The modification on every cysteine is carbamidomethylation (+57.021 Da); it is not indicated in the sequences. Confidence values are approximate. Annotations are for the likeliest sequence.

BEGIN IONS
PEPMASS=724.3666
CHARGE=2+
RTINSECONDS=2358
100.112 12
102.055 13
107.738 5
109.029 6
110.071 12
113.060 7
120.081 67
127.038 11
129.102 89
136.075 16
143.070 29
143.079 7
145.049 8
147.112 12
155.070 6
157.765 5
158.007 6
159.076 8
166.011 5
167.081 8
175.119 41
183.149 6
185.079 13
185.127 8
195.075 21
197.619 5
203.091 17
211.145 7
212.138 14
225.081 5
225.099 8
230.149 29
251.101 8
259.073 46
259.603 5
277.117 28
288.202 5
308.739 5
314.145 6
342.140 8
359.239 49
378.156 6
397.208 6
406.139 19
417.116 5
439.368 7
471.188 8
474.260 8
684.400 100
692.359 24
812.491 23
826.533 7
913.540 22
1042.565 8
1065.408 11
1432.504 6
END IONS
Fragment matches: imm(E) 102.055 | imm(F) 120.081 | y1 175.119 | PL-CO internal 183.149 | AL internal 185.127 | b2-CH4SO 195.075 | PL internal 211.145 | TK-H2O internal 212.138 | TK internal 230.149 | b2 259.073 | FE internal 277.117 | y2 288.202 | b3-CH4SO 342.140 | y3 359.239 | PLDA internal 397.208 | b3 406.139 | b4-CH4SO 471.188 | y4 474.260 | y6 684.400 | precursor-CH4SO++ 692.359 | y7 812.491 | y8 913.540
Putative IDs: {"[Gln->pyro-Glu]-QM[Oxidation]FETKPLDALR": "firm, 99%"}
PTMs: cyclisation to pyroglutamate on the N-terminus and oxidation on M2; Molecular formula: C64H102N16O20S; Theoretical neutral mass: 1446.7177 Da; Measured neutral mass: 1446.719 Da

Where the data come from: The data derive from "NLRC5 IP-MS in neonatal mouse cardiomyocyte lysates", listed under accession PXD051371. Organism(s): Mus musculus. Enzyme used for proteolysis: trypsin. Acquisition: HCD on Q Exactive HF.